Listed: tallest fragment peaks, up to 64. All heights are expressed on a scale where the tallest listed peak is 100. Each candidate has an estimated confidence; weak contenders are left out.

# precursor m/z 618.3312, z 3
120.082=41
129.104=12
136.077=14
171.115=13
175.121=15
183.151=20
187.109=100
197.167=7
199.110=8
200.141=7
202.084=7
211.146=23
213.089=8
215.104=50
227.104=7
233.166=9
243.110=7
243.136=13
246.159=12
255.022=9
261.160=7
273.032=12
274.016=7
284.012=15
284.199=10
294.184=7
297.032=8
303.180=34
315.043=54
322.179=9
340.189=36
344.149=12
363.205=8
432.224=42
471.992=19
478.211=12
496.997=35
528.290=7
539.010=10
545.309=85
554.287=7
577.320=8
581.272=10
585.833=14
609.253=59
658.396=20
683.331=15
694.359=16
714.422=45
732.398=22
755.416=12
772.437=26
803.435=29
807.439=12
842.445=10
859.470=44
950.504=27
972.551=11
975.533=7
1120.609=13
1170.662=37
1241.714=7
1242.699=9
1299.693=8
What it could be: {"DVEPLEPTLSNIIEQR": "very strong"}
PTMs: none; Precursor mass error: +7.5 ppm; Explained intensity: 53%; Cleavages seen: 12 of 15; Measured neutral mass: 1851.972 Da; Order not fixed by the main ion series: D1-V2, P4-L5, P7-T8
Labelled peaks:
171.12 internal PT-CO
175.12 y1
183.15 internal PL-CO
187.11 a2
199.11 internal PT
202.08 internal SN
211.15 internal PL
215.10 b2
227.10 internal EP
243.14 internal LE
303.18 y2
322.18 internal EPL-H2O
340.19 internal EPL
344.15 b3
432.22 y3
545.31 y4
554.29 b5
577.32 y10-NH3++
585.83 y10++
658.40 y5
683.33 b6
772.44 y6
842.45 y7-NH3
859.47 y7
972.55 y8
1170.66 y10
1299.69 y11

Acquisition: The sample was taken from Homo sapiens. Tandem mass spectra were obtained by HCD.